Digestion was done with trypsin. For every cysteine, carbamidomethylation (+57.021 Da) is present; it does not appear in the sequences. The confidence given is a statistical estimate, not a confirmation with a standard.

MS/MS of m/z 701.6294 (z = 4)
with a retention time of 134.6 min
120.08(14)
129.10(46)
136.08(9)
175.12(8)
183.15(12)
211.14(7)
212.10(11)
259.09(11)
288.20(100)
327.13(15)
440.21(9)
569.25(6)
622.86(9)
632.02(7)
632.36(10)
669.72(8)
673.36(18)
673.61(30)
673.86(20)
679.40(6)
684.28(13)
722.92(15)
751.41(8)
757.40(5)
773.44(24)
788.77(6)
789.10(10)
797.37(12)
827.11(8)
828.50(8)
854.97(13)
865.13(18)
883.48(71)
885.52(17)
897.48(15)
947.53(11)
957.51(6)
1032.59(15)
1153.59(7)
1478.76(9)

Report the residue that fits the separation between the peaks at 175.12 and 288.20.
Here the gap is 113.08, a match for leucine or isoleucine (L/I) with its residue mass of 113.08.

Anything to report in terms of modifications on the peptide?
No modification to report.

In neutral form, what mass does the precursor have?
Neutral mass: 2802.488 Da; formula: (m/z − 1.00728) × 4.

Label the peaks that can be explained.
| m/z | ion |
|---|---|
| 175.12 | y1 |
| 288.20 | y2 |
| 622.86 | y10^2 |
| 679.40 | y11^2 |
| 722.92 | y12^2 |
| 773.44 | y13^2 |
| 854.97 | y14^2 |
| 883.48 | y15^2 |
| 947.53 | y16^2 |
| 632.02 | y16^3 |
| 669.72 | y17^3 |
| 788.77 | y20^3 |
| 827.11 | y21^3 |
| 865.13 | y22^3 |
| 897.48 | y23^3 |
| 673.36 | y23^4 |
| 211.14 | b2 |
| 440.21 | b4 |
| 797.37 | b7 |
| 183.15 | a2 |
| 212.10 | int. PN |
| 327.13 | int. PND |
| 569.25 | int. PNDLE |
| 684.28 | int. PNDLED |
| 120.08 | Imm-F |
| 136.08 | Imm-Y |
| 632.36 | y16^3+i |
| 673.61 | y23^4+i |
| 673.86 | y23^4+2i |
| 789.10 | y20^3+i |

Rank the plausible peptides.
LPNDLEDLKGYTSLSLFLQRPDLR
Match confidence: very high